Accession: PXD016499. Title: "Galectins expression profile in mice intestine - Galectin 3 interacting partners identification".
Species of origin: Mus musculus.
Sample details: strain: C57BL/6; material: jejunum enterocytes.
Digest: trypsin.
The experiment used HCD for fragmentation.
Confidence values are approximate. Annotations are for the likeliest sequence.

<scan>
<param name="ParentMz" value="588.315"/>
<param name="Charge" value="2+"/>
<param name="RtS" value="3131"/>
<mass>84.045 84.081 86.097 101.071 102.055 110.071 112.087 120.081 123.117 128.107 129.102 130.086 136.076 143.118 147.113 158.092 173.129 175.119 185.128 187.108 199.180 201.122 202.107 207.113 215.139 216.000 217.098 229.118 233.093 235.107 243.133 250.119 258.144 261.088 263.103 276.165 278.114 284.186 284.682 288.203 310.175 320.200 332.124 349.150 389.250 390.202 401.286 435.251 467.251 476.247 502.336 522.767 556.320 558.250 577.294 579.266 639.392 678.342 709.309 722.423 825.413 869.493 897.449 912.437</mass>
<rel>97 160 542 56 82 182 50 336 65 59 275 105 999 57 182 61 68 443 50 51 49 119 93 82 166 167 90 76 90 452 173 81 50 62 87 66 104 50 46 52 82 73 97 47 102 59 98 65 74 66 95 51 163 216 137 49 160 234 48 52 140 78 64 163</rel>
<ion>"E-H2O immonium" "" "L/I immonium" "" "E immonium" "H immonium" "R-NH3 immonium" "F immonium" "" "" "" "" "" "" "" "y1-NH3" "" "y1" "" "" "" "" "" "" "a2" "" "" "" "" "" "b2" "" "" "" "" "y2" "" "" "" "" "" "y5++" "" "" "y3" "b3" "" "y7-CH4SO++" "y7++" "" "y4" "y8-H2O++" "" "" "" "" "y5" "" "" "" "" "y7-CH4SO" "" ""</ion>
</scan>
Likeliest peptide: LEFM[Oxidation]HILTR (0.99)
PTMs: oxidation on M4
Molecular formula: C53H86N14O14S
Intensity explained: 35%
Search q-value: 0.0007
From protein: Caspase-3 (Casp3, P70677)
Position in protein: 230-238
Organism: Mus musculus
Measured neutral mass: 1174.615 Da
Residues the ladder does not order: L1-E2